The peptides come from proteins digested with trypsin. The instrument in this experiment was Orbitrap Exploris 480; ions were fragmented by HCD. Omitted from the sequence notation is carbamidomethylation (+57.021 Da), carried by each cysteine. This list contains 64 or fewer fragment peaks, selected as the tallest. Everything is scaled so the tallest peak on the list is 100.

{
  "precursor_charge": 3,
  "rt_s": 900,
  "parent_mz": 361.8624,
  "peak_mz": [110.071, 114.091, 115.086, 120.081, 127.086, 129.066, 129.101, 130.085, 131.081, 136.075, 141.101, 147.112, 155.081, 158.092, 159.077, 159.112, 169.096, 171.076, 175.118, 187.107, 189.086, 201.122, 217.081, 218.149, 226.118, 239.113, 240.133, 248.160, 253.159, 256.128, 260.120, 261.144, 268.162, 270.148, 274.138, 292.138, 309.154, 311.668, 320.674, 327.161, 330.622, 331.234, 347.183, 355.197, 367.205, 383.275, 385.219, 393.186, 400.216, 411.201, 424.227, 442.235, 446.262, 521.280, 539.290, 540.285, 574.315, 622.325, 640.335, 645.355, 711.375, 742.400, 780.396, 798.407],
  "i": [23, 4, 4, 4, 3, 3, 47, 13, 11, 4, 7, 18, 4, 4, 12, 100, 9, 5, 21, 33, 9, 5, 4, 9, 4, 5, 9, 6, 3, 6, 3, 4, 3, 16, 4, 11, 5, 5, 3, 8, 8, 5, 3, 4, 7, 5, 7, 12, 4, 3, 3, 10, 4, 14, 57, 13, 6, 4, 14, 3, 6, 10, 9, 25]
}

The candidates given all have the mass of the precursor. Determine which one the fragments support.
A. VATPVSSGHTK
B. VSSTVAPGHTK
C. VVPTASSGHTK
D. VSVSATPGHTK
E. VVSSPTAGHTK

VSVSATPGHTK, listed as D. b and y ions matched in the spectrum: 4 for A, 9 for B, 4 for C, 11 for D and 6 for E.

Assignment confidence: high
What each peak is:
- y1, 147.112
- y2, 248.160
- y3, 385.219
- y4, 442.235
- y5, 539.290
- y5++, 270.148
- y6, 640.335
- y6++, 320.674
- y7, 711.375
- y8, 798.407
- b2, 187.107
- y1-H2O, 129.101
- y1-NH3, 130.085
- y3-H2O, 367.205
- y4-H2O, 424.227
- y5-H2O, 521.280
- y5-H2O++, 261.144
- y6-H2O, 622.325
- y6-H2O++, 311.668
- y7-H2O++, 347.183
- y8-H2O, 780.396
- b2-H2O, 169.096
- b3-H2O, 268.162
- b4-H2O, 355.197
- a2, 159.112
- int(PG-CO), 127.086
- int(SA-CO), 131.081
- int(PG), 155.081
- int(SA), 159.077
- int(HT), 239.113
- int(TPG), 256.128
- int(SVS), 274.138
- int(PGH), 292.138
- int(TPGH), 393.186
- imm H, 110.071